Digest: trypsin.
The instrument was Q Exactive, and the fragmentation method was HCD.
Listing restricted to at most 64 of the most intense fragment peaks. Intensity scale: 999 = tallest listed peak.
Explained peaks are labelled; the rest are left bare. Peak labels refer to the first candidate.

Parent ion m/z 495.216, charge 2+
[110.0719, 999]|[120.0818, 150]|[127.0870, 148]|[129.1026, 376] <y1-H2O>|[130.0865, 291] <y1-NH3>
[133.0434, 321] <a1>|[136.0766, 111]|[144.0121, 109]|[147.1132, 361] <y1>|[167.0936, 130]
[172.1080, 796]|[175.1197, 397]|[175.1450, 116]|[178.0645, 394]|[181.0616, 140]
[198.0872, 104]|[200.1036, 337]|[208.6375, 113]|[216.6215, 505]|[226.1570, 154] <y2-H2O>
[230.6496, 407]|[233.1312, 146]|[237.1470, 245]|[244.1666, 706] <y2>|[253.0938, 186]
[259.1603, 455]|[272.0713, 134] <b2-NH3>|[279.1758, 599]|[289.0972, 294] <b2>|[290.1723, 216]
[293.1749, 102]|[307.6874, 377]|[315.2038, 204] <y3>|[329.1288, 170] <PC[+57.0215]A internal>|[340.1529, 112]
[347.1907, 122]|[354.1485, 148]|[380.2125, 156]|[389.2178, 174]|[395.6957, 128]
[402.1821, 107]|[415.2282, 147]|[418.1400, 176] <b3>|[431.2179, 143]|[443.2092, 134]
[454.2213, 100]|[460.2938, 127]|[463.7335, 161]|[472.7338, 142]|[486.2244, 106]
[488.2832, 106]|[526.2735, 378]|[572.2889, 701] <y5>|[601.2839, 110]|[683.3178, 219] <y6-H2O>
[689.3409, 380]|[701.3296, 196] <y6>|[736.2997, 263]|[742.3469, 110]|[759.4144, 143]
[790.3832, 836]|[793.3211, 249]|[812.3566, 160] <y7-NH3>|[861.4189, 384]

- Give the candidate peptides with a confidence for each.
  C[+57.0215]QEPC[+57.0215]APK
Estimated confidence: 98%
Could also be: nothing close